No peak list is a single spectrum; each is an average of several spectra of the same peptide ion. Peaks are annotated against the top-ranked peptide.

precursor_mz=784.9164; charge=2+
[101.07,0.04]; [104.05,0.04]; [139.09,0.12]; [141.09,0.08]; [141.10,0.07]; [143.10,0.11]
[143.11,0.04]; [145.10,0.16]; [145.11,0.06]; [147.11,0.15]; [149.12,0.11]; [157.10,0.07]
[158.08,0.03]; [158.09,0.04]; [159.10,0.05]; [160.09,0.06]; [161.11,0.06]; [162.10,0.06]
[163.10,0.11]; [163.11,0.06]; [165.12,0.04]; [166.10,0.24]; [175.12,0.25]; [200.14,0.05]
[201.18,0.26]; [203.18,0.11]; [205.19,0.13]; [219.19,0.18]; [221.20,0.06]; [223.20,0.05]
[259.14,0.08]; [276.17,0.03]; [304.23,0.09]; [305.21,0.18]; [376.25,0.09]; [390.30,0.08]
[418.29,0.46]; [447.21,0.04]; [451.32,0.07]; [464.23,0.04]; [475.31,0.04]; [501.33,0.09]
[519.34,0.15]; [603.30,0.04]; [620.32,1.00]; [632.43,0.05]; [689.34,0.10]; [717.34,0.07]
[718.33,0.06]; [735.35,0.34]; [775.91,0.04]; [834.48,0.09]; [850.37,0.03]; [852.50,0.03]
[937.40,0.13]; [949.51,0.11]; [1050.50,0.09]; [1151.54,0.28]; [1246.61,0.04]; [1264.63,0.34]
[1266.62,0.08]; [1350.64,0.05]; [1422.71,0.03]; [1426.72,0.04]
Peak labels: immonium M (104.05), GV internal (157.10), y1-NH3 (158.09), y1 (175.12), y2-NH3 (259.14), y2 (276.17), cleaved tag (305.21), a1 (390.30), b1 (418.29), y4-NH3 (447.21), y4 (464.23), b2-H2O (501.33), b2 (519.34), y6-NH3 (603.30), y6 (620.32), b3 (632.43), y7-H2O (717.34), y7-NH3 (718.33), y7 (735.35), precursor-H2O²⁺ (775.91), b5 (834.48), y8 (850.37), y9 (937.40), b6 (949.51), y10 (1050.50), y11 (1151.54)
Sequence: [iTRAQ8plex]-LTISDN[Deamidated]GVGMTR
Assignment confidence: 99%
Chemical formula: C58[13C]7H113N18[15N]O23S
Explained intensity: 53%
Protein match: Chaperone protein HtpG (htpG, P0A6Z3)
Residues: 76-87
Taxon: Escherichia coli
Residues the ladder does not order: G7-V8, G9-M10

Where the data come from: The sample comes from Escherichia coli. Fragmentation | HCD.